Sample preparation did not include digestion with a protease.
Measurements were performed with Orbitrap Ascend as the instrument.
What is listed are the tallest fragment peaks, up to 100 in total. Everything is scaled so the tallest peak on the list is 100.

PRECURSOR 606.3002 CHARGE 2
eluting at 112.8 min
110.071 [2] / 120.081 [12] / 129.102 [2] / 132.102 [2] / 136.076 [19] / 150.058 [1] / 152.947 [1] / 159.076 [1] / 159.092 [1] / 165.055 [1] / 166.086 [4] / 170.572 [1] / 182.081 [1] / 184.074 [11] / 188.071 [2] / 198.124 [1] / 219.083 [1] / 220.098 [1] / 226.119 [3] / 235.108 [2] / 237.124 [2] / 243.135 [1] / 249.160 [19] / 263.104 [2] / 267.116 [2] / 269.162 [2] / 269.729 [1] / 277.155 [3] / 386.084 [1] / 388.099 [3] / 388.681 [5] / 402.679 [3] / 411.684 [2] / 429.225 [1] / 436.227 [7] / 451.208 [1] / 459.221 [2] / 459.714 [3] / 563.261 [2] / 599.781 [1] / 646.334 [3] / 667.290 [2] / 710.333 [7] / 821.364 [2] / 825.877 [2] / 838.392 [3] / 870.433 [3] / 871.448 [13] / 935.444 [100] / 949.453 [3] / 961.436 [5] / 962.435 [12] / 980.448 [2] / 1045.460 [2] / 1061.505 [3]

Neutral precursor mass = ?
1210.586 Da, obtained as 2 × (m/z − 1.00728).

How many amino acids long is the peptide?
9 residues in total.

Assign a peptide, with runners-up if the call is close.
- LYPQFM[Oxidation]FHL: 0.99

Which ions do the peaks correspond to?
935.44 = y7; 249.16 = a2; 136.08 = immonium Y; 871.45 = y7-CH4SO; 120.08 = immonium F; 710.33 = y5; 226.12 = internal PQ; 646.33 = y5-CH4SO; 838.39 = y6; 459.71 = y7-NH3 2+; 277.16 = b2; 132.10 = y1; 110.07 = immonium H; 269.16 = y2; 821.36 = y6-NH3; 563.26 = y4; 667.29 = internal PQFM[Oxidation]F; 198.12 = internal PQ-CO